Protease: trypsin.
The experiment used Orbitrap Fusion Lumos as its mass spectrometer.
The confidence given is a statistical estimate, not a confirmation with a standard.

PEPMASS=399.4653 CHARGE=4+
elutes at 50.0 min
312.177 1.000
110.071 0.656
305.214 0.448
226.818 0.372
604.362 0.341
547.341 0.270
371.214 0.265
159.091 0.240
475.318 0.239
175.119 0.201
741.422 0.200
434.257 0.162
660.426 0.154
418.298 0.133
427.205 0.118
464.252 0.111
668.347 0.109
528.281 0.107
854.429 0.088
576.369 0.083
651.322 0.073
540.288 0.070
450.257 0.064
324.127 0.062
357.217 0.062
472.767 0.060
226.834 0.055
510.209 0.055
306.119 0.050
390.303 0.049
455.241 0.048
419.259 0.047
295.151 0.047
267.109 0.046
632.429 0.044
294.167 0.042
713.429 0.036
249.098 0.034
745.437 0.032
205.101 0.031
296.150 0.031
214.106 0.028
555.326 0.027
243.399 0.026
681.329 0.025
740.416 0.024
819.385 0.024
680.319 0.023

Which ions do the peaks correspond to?
mz,ion
312.18,y2
110.07,imm(H)
305.21,cleaved tag
604.36,b3
371.21,b4²⁺
159.09,imm(W)
475.32,b2
175.12,y1
741.42,b4
418.30,b1
427.21,y3
464.25,b5²⁺
668.35,y5
528.28,b6²⁺
854.43,y6
576.37,a3
651.32,y5-NH3
540.29,y4
324.13,internal GEH
510.21,internal GEHW
306.12,internal GEH-H2O
390.30,a1
295.15,y2-NH3
267.11,internal EH
294.17,y2-H2O
713.43,a4
249.10,internal EH-H2O
205.10,y3-H2O²⁺
214.11,y3²⁺

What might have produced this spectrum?
1. [TMTpro]-LGEHWQLDHR - confident